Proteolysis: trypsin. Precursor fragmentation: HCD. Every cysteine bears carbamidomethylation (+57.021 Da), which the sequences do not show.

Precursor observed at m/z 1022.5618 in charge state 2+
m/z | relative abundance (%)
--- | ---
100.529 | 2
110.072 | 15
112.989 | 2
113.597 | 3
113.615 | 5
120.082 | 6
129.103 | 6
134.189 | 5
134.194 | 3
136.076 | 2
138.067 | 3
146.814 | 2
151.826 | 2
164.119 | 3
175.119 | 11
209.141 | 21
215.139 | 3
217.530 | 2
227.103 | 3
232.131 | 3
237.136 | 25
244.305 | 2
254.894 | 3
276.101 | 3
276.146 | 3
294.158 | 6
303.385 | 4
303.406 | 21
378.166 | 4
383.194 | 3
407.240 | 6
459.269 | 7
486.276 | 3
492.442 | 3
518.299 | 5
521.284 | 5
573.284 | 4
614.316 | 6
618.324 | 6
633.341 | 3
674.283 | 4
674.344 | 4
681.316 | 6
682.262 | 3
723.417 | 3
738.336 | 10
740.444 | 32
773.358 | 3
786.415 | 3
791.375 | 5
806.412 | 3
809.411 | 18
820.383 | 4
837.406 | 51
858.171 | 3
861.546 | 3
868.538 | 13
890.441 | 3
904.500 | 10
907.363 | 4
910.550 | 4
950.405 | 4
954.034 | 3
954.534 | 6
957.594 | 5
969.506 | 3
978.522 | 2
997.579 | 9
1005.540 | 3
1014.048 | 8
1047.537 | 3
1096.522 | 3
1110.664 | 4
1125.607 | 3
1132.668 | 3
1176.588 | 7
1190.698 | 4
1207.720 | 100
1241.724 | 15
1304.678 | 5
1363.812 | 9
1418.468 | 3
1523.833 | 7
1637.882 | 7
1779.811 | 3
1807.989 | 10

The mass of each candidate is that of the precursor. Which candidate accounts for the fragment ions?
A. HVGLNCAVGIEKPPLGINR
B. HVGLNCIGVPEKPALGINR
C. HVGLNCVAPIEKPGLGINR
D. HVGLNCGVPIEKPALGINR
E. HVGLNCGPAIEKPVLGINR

HVGLNCGVPIEKPALGINR, labeled D.

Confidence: 99%
Explained peaks:
175.12 y1
459.27 y4
740.44 y7
868.54 y8
997.58 y9
1110.66 y10
1207.72 y11
1363.81 y13
1523.83 y14
1637.88 y15
1807.99 y17
904.50 y17^2
954.03 y18^2
237.14 b2
294.16 b3
407.24 b4
521.28 b5
681.32 b6
738.34 b7
837.41 b8
1047.54 b10
1176.59 b11
1304.68 b12
723.42 y7-NH3
1190.70 y11-NH3
276.15 b3-H2O
820.38 b8-NH3
209.14 a2
809.41 a8
1014.05 prec-NH3^2
110.07 immonium H
954.53 y18^2 isotope